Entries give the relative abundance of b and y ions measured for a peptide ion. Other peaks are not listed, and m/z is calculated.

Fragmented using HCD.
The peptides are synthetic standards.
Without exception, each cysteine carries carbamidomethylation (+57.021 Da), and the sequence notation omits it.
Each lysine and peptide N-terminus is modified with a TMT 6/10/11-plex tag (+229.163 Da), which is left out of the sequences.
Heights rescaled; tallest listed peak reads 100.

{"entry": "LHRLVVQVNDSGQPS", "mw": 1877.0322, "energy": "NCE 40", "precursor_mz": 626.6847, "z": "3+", "mz": [203.103, 538.351, 702.420, 474.321, 644.906, 587.885, 424.787, 774.446, 343.254, 745.936, 636.414, 947.635, 1075.694, 318.711, 838.476, 848.567, 106.050, 375.253, 480.313, 749.498], "y": [100.0, 38.0, 35.0, 12.0, 12.0, 10.0, 9.0, 9.0, 6.0, 6.0, 4.0, 4.0, 4.0, 3.0, 3.0, 3.0, 2.0, 2.0, 2.0, 1.0], "annotation": ["y2", "b7++", "b10++", "b6++", "b9++", "b8++", "b5++", "b12++", "b1", "b11++", "b3", "b6", "b7", "b3++", "b13++", "b5", "y1", "b4++", "b2", "b4"]}

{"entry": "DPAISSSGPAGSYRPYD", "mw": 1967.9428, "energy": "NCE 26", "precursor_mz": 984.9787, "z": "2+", "mz": [345.197, 626.371, 394.161, 513.287, 788.402, 1343.586, 1624.760, 713.403, 800.435, 944.489, 812.884, 887.467, 918.460, 1025.469, 1082.490, 1112.578, 1169.522, 1256.554, 442.250, 550.262, 857.379], "y": [100.0, 15.0, 10.0, 9.0, 7.0, 4.0, 4.0, 3.0, 3.0, 3.0, 2.0, 2.0, 2.0, 2.0, 2.0, 2.0, 2.0, 2.0, 1.0, 1.0, 1.0], "annotation": ["b1", "b4", "y3", "b3", "b14++", "y13", "y16", "b5", "b6", "b8", "y16++", "b7", "b16++", "y9", "y10", "b10", "y11", "y12", "b2", "y4", "y7"]}

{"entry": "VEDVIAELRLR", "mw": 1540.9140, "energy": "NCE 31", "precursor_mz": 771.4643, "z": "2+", "mz": [573.308, 969.620, 557.388, 985.540, 607.349, 175.119, 329.239, 458.281, 1084.647, 627.866, 684.408, 785.461, 1213.690, 870.552, 288.203, 856.498, 1254.725, 485.314, 686.431, 542.827], "y": [100.0, 75.9, 46.0, 46.0, 33.3, 32.2, 28.7, 26.4, 21.8, 20.7, 20.7, 18.4, 14.9, 12.6, 11.5, 11.5, 9.2, 6.9, 5.7, 4.6], "annotation": ["b3", "y8", "y4", "b7", "y10++", "y1", "b1", "b2", "y9", "b9++", "b10++", "b5", "y10", "y7", "y2", "b6", "b9", "y8++", "y5", "y9++"]}

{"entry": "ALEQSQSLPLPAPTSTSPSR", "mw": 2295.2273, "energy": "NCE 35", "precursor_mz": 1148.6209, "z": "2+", "mz": [1210.643, 1000.506, 973.515, 1086.599, 543.334, 301.207, 832.416, 886.483, 671.393, 1296.736, 414.291, 1410.759, 758.425, 1625.849, 1323.727, 1753.908, 359.204, 446.236, 1464.826, 1538.817, 1882.950, 903.453, 1113.590, 1183.652, 175.119, 634.315, 1996.035, 547.283, 735.363], "y": [100.0, 59.0, 50.0, 50.0, 35.0, 30.0, 27.0, 26.0, 25.0, 23.0, 22.0, 21.0, 18.0, 16.0, 15.0, 10.0, 8.0, 8.0, 7.0, 7.0, 7.0, 6.0, 6.0, 6.0, 5.0, 5.0, 5.0, 4.0, 2.0], "annotation": ["y12", "y10", "b7", "b8", "b3", "b1", "y8", "b6", "b4", "b10", "b2", "y14", "b5", "y16", "y13", "y17", "y3", "y4", "b12", "y15", "y18", "y9", "y11", "b9", "y1", "y6", "y19", "y5", "y7"]}

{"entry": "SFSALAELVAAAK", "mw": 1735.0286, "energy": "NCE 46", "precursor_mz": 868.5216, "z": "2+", "mz": [622.340, 551.303, 735.424, 935.504, 317.202, 806.461, 376.276, 464.271, 447.313, 589.387, 518.350, 1048.588, 688.456, 801.540, 1147.656, 930.582, 1001.619, 1218.693], "y": [100.0, 88.0, 65.0, 63.0, 62.0, 52.0, 41.0, 40.0, 31.0, 26.0, 24.0, 16.0, 10.0, 5.0, 5.0, 2.0, 2.0, 1.0], "annotation": ["b4", "b3", "b5", "b7", "b1", "b6", "y1", "b2", "y2", "y4", "y3", "b8", "y5", "y6", "b9", "y7", "y8", "b10"]}

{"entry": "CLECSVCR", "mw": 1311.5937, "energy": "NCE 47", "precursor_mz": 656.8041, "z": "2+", "mz": [390.201, 175.119, 632.328, 503.285, 792.358, 681.281, 335.150, 879.390, 521.250, 434.218, 923.407, 810.323], "y": [100.0, 84.0, 67.0, 51.0, 34.0, 22.0, 18.0, 17.0, 12.0, 9.0, 8.0, 7.0], "annotation": ["b1", "y1", "b3", "b2", "b4", "y5", "y2", "b5", "y4", "y3", "y7", "y6"]}

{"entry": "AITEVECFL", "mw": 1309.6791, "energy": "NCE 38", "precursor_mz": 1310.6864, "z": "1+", "mz": [644.382, 301.207, 414.291, 515.339, 743.450, 872.493, 1032.523, 279.170], "y": [100.0, 96.0, 60.0, 44.0, 28.0, 21.0, 5.0, 2.0], "annotation": ["b4", "b1", "b2", "b3", "b5", "b6", "b7", "y2"]}